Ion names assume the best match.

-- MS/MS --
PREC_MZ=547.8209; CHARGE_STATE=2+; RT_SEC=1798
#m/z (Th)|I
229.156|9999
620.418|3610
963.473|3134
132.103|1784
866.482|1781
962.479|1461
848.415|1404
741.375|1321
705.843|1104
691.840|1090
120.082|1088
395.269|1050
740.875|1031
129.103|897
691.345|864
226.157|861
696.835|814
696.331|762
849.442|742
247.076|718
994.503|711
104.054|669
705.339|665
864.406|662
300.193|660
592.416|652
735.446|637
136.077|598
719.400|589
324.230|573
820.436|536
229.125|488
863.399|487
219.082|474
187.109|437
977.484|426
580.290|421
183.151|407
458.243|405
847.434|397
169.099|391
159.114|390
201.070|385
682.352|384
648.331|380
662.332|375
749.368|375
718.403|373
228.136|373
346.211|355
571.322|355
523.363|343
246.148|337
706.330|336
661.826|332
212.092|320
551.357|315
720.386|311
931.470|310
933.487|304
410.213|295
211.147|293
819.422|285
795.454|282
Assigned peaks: y1 at 132.103, y2 at 229.156, y3 at 300.193, b2 at 247.076, b7 at 795.454, b8 at 866.482, y2-H2O at 211.147, y4-H2O at 395.269, a2 at 219.082, int. PIL at 324.230, int. PKPILA at 620.418, M immonium at 104.054
Possible peptides: {"MDPKPILAPI": "99%"}
Error: +6.1 ppm; Matched intensity: 40%; Cleavages seen: 4 of 9; Observed mass: 1093.627 Da; Cleavage: one end was not made by the enzyme; Residues the ladder does not order: M1-D2, P3-L7

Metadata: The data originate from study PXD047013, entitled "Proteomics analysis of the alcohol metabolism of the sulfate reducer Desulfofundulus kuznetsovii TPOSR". This sample is of Desulfofundulus sp. TPOSR origin. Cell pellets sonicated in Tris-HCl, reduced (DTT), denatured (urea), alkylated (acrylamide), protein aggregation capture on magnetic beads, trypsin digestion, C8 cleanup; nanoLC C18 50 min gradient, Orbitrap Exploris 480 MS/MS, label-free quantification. The peptides result from digestion with trypsin. Which instrument and fragmentation? Orbitrap Exploris 480 and HCD.